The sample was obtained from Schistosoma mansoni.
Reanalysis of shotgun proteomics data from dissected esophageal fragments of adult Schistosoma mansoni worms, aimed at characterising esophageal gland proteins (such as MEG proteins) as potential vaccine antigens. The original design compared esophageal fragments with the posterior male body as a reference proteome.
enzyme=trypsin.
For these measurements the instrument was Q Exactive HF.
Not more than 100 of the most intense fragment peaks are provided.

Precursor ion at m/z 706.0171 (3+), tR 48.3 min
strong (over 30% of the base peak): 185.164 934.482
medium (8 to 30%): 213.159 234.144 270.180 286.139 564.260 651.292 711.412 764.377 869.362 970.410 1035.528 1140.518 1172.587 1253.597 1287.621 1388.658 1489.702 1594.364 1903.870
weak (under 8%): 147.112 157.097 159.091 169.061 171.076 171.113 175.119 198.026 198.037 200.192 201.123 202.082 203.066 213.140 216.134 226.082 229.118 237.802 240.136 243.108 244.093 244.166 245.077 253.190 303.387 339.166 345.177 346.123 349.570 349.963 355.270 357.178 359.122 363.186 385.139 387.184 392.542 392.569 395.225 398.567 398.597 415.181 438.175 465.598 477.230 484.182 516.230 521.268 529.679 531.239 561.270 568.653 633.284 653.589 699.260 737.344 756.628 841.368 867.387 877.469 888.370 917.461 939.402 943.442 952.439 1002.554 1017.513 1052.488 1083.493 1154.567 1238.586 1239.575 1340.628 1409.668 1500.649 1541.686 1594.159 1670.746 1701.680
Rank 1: LVGIDETTDHTGLLSSNESK
Confidence: 99%
Modifications: none | Monoisotopic mass: 2115.0332 Da | Mass error: -1.7 ppm | Matched intensity: 67% | Bond coverage: 17 of 19 | Taxon: Schistosoma mansoni
Peak assignments:
ion	m/z
y1	147.112
y2	234.144
y3	363.186
y4	477.230
y5	564.260
y6	651.292
y7	764.377
y8	877.469
y9	934.482
y10	1035.528
y11	1172.587
y12	1287.621
y13	1388.658
y14	1489.702
y16^2	867.387
y18	1903.870
y18^2	952.439
b2	213.159
b3	270.180
b12	1239.575
y2-H2O	216.134
y3-H2O	345.177
y6-H2O	633.284
y9-NH3	917.461
y10-H2O	1017.513
y11-H2O	1154.567
y18-H2O^2	943.442
a2	185.164
internal VG	157.097
internal GI	171.113
internal LS	201.123
internal SN	202.082
internal NE-H2O	226.082
internal ID	229.118
internal NE	244.093
internal DE	245.077
internal GID	286.139
internal DET	346.123
internal GIDE	415.181